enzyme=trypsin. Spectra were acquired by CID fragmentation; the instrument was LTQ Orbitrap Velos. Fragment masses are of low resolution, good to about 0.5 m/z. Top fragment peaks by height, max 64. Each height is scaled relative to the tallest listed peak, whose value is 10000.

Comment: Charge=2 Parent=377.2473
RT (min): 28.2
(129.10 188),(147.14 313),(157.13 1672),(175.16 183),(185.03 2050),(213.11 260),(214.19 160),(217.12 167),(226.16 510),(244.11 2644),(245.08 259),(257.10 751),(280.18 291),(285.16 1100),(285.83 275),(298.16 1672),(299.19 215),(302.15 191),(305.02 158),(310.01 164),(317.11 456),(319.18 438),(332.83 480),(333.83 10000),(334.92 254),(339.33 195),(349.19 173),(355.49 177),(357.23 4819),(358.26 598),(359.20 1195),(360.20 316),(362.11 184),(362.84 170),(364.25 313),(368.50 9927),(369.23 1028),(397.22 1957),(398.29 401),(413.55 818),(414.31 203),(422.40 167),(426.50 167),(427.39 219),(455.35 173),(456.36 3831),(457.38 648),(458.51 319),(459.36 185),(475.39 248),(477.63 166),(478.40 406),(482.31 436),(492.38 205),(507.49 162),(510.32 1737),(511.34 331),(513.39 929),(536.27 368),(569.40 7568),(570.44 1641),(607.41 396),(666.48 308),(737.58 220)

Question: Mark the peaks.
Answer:
- 147.14: y1
- 157.13: a2
- 185.03: b2
- 226.16: y2-H2O
- 244.11: y2
- 280.18: b3-H2O
- 285.16: y5++
- 298.16: b3
- 333.83: y6++
- 357.23: y3
- 358.26: y3 isotope
- 368.50: prec-H2O++
- 397.22: b4
- 398.29: b4 isotope
- 456.36: y4
- 457.38: y4 isotope
- 482.31: a5
- 492.38: b5-H2O
- 510.32: b5
- 511.34: b5 isotope
- 569.40: y5
- 570.44: y5 isotope
- 607.41: b6
- 666.48: y6

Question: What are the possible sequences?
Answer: SPLVIPK (firm)

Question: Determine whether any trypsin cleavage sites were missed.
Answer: Zero missed sites.